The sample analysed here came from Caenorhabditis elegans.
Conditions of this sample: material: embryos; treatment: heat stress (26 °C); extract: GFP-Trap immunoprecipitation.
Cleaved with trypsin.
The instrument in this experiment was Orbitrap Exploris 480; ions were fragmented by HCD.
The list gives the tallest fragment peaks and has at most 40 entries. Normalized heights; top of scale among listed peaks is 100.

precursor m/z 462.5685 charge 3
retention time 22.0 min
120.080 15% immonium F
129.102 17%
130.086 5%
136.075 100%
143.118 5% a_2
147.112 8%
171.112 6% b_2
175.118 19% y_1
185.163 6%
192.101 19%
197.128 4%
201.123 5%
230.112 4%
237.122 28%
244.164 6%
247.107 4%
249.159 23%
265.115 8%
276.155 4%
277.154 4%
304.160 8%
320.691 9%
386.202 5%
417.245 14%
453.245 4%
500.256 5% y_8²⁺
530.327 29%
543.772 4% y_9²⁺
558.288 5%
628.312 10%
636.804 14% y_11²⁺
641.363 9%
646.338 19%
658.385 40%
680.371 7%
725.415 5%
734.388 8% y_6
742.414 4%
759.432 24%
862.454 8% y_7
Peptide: LGESHQGNQLFR
Assignment confidence: 99%
Theoretical neutral mass: 1384.6848 Da | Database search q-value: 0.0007 | From protein: Spectrin alpha chain (spc-1, Q21408) | Position in protein: 797-808 | Species: Caenorhabditis elegans